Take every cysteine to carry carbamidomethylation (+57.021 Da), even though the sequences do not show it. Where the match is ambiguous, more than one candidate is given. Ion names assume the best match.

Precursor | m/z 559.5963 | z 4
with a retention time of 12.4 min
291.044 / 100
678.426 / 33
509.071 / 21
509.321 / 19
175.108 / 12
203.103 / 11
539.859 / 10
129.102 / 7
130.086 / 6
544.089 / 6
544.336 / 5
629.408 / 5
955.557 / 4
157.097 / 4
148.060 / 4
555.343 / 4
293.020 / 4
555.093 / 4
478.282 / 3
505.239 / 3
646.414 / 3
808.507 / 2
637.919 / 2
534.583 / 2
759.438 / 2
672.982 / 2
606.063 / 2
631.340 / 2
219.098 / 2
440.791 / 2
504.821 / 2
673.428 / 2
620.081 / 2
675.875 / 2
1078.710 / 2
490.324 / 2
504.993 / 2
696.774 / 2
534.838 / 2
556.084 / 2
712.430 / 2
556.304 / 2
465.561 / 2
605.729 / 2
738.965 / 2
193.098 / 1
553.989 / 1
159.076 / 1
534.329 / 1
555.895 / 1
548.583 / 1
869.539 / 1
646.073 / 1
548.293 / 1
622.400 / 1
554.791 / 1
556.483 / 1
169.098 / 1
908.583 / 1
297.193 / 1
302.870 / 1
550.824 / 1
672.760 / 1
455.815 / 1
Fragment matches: 148.060 (y1 +E); 219.098 (y2 +A); 631.340 (y6); 759.438 (y7 +K); 955.557 (y9 +PV); 478.282 (y9++); 712.430 (y14++); 622.400 (y18+++); 646.073 (y19+++ +A); 678.426 (y20+++ +P); 509.071 (y20++++); 534.329 (y21++++ +T); 203.103 (b2 +TT); 556.304 (b6); 738.965 (b15++); 696.774 (b21+++); 175.108 (a2); 555.093 (precursor-H2O++++); 555.343 (precursor-NH3++++); 297.193 (int. PAK); 509.321 (y20++++ 13C); 534.583 (y21++++ 13C); 534.838 (y21++++ 13C2)
Likeliest peptide: TTPAKGKKAAKVVPVKAKNVAE (0.90)
PTMs: none
Molecular formula: C100H179N29O28
Theoretical neutral mass: 2234.3474 Da
Precursor mass error: +3.9 ppm
Cleavages seen: 11 of 21
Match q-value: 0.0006
Protein match: Nucleolin (NCL, P19338)
Stretches of unproven order: K5-G6, A9-V13, P14-V15, A17-V20

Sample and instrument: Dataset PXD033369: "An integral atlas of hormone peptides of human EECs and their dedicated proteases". In terms of species, the sample is from Homo sapiens. Conditions of this sample: genotype: CPE knockout. The analysis was done without digesting the sample with a protease. The instrument used was Orbitrap Exploris 480.